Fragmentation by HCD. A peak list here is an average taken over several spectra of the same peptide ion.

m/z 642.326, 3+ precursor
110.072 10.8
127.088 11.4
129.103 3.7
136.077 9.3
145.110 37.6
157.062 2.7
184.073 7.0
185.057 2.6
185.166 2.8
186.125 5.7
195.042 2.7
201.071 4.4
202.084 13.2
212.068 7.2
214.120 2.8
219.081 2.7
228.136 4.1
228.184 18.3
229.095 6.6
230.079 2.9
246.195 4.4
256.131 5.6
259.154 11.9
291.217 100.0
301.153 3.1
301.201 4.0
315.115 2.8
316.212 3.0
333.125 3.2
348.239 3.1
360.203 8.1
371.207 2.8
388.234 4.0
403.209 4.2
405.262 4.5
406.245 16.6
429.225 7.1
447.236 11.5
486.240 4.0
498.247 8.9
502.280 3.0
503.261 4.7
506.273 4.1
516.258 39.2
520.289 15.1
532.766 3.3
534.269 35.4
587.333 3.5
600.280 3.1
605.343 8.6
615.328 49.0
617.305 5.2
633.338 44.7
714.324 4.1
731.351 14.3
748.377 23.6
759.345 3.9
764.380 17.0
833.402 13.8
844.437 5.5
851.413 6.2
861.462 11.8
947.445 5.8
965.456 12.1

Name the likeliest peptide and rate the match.
(+144.10)-NTSSVMSNVINNNDK(+144.10) (confidence 0.99)

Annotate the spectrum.
291.217: y1+
406.245: y2+
520.289: y3+
748.377: y5+
861.462: y6+
259.154: b1+
360.203: b2+
447.236: b3+
534.269: b4+
633.338: b5+
764.380: b6+
851.413: b7+
965.456: b8+
388.234: y2-H2O+
502.280: y3-H2O+
503.261: y3-NH3+
617.305: y4-NH3+
731.351: y5-NH3+
844.437: y6-NH3+
429.225: b3-H2O+
516.258: b4-H2O+
615.328: b5-H2O+
833.402: b7-H2O+
947.445: b8-H2O+
506.273: a4+
605.343: a5+
184.073: SN-H2O internal
186.125: NV-CO internal
201.071: MS-H2O internal
202.084: SN internal
214.120: NV internal
219.081: MS internal
228.136: IN internal
229.095: NN internal
230.079: ND internal
301.153: SNV internal
315.115: MSN-H2O internal
333.125: MSN internal
145.110: whole tag

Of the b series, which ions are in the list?
b1, b2, b3, b4, b5, b6, b7 and b8.

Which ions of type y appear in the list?
y1, y2, y3, y5 and y6.

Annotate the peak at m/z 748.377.
m/z 748.377 is due to y5+, that is, the last 5 residues (NNNDK), charge 1+.